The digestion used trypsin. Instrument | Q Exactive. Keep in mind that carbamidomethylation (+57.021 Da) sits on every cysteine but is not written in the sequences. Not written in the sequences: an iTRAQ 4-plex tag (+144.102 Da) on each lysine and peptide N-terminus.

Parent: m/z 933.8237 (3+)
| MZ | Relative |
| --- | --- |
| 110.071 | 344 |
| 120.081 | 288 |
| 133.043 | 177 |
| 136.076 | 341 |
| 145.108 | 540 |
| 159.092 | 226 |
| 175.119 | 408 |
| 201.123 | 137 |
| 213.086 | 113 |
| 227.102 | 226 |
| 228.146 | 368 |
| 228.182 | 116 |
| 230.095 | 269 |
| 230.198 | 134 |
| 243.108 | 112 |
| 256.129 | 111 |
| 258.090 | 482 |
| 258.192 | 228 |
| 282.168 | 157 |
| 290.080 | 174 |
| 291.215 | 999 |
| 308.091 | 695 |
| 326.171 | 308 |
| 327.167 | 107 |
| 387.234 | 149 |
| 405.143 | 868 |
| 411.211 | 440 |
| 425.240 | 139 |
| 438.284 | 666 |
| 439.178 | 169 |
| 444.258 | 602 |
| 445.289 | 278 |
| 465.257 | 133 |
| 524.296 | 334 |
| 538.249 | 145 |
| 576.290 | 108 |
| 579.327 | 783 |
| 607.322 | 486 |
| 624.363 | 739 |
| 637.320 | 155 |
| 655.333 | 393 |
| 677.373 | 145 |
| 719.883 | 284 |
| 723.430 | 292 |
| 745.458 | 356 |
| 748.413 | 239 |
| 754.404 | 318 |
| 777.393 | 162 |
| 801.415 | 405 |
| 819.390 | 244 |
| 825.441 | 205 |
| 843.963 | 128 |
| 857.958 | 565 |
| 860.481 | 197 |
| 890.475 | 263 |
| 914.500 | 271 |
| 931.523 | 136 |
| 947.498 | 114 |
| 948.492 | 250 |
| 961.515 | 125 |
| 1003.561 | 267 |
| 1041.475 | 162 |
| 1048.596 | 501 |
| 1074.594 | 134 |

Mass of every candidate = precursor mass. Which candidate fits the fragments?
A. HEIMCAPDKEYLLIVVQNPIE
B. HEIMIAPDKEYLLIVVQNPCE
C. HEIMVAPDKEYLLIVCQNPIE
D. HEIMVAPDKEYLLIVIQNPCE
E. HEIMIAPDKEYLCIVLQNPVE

Answer: D
The counts of b and y ions that match are 4 for A, 6 for B, 10 for C, 12 for D and 4 for E.

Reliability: confident, 99%
Ion assignments:
ion	m/z
imm H	110.07
imm C(cam)	133.04
imm Y	136.08
cleaved tag	145.11
b1+	282.17
y2-H2O+	290.08
y2+	308.09
y3+	405.14
b2+	411.21
b3+	524.30
b4-H2O+	637.32
b4+	655.33
b10++	719.88
b5+	754.40
internal PDKEY	777.39
b11++	801.42
b6+	825.44
b12++	857.96
internal PDKEYL	890.48
b13++	914.50